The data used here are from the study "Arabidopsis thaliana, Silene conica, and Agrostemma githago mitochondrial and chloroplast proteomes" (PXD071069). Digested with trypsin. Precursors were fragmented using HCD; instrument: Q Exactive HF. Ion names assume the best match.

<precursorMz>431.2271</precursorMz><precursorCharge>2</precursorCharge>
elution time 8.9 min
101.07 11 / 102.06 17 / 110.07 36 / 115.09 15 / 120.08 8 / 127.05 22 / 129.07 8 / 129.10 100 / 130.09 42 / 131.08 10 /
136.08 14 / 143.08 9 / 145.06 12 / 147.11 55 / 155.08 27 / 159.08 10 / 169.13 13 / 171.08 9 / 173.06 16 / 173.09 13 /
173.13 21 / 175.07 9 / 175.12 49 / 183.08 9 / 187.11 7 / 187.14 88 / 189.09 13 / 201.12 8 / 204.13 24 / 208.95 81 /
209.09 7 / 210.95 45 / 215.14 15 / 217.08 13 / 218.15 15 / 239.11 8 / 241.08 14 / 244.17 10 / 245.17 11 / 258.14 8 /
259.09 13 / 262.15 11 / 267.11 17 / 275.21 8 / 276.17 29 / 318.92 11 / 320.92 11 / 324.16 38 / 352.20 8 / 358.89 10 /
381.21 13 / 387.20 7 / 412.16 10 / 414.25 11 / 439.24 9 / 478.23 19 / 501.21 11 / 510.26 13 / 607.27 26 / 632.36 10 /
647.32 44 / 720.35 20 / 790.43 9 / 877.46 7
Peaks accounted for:
147.11 → y1 +K
218.15 → y2 +A
381.21 → y3 +Y
510.26 → y4 +E
647.32 → y5 +H
324.16 → y5^2+
215.14 → b2 +TI
352.20 → b3 +H
129.10 → y1-H2O
130.09 → y1-NH3
201.12 → y2-NH3
187.14 → a2
501.21 → int(HEYA)
102.06 → imm(E)
110.07 → imm(H)
136.08 → imm(Y)
Plausible peptides: {"TIHEYAK": "99%"}
Calculated mass: 860.4392 Da | Mass error: +0.5 ppm | Intensity explained: 41% | Bonds covered: 5 of 6 | Residues the ladder does not order: T1-I2